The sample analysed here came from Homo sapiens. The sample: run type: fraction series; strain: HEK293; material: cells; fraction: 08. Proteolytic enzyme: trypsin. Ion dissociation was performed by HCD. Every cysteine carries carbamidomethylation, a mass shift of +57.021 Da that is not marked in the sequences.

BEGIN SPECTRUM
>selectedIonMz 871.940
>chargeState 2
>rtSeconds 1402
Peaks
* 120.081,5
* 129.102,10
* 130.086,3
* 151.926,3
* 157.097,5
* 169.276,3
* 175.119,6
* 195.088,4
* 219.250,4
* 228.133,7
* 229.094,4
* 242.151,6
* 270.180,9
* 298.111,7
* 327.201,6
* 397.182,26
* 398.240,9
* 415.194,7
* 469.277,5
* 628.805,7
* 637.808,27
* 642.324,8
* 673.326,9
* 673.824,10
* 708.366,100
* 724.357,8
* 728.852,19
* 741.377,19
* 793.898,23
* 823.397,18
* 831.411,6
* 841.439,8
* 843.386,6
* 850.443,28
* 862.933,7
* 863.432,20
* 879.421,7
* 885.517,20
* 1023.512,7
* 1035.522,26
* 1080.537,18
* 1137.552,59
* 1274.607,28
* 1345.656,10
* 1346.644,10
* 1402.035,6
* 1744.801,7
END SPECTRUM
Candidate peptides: {"[Carbamyl]-IIQAHGGTVDPTFTSR": "very strong, 99%"}
Modifications: carbamylation on the N-terminus | Calculated monoisotopic mass: 1741.8747 Da | Bonds covered: 11 of 15 | Protein: PAX-interacting protein 1 (PAXIP1, Q6ZW49) | Taxon: Homo sapiens | Order not shown by the fragments: T8-V9, P11-T14
Peak identities: y1 175.119 | y6 708.366 | y7 823.397 | y9 1023.512 | y10 1080.537 | y11 1137.552 | y12 1274.607 | y12++ 637.808 | y13 1345.656 | y13++ 673.326 | y15++ 793.898 | b1 157.097 | b2 270.180 | b3 398.240 | b4 469.277 | b10 1035.522 | b14++ 741.377 | y12-H2O++ 628.805 | y14-NH3++ 728.852 | a1 129.102 | p-H2O++ 862.933 | p-NH3++ 863.432 | int. HG 195.088 | int. IQ 242.151 | immonium F 120.081 | y13++ 13C 673.824